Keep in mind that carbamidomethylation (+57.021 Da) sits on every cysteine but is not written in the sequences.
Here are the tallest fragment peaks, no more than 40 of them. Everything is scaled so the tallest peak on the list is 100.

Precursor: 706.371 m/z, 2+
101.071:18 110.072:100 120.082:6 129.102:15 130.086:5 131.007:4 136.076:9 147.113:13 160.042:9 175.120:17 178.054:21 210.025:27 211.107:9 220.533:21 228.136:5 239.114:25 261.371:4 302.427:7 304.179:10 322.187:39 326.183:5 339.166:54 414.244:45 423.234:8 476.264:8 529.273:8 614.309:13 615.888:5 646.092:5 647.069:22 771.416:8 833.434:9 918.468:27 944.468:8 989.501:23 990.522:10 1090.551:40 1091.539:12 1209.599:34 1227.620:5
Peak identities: 110.072 (imm(H)); 120.082 (imm(F)); 175.120 (y1+); 239.114 (int HT); 304.179 (b3-H2O+); 322.187 (b3+); 326.183 (y3-NH3+); 414.244 (y4+); 423.234 (b4+); 476.264 (b5-H2O+); 529.273 (y5+); 614.309 (y11++); 918.468 (y8+); 989.501 (y9+); 1090.551 (y10+); 1209.599 (y11-H2O+); 1227.620 (y11+)
Sequences that fit:
1) ALHTAFELDAPAR: 0.99
Modified residues: none; Calculated monoisotopic mass: 1410.7256 Da; Explained intensity: 58%; Bonds covered: 7 of 12; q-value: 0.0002; Order not shown by the fragments: A1-L2, F6-L8, A10-A12

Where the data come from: The proteins had been digested by trypsin. The peptides were measured on Orbitrap Fusion. The peak lists were processed by MaxQuant, which moves fragments of known charge to their 1+ m/z.